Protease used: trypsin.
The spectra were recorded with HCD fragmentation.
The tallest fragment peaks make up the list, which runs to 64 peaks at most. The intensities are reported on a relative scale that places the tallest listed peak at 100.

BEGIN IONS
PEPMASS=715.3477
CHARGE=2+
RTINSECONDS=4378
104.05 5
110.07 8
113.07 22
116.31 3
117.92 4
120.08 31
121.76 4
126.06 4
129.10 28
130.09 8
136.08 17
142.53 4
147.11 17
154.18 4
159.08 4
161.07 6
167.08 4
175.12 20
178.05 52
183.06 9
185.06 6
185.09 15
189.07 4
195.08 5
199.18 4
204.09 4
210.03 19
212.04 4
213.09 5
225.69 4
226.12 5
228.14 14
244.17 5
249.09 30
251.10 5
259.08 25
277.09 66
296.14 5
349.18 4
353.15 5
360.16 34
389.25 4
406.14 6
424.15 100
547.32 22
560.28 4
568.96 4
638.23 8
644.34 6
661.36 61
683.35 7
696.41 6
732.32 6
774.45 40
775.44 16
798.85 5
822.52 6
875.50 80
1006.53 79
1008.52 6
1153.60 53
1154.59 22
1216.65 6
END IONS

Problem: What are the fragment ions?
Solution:
y1+	175.12
y3+	389.25
y5+	547.32
y6+	661.36
y7+	774.45
y8+	875.50
y9+	1006.53
y10+	1153.60
b2+	277.09
b3+	424.15
y6-NH3+	644.34
b2-CH4SO+	213.09
b2-H2O+	259.08
b3-CH4SO+	360.16
b3-H2O+	406.14
b5-H2O+	638.23
a2+	249.09
precursor-CH4SO++	683.35
internal GT	159.08
internal IN	228.14
immonium M	104.05
immonium F	120.08

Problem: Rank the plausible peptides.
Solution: M[+15.9949]EFMTINGTTLR
Confidence: high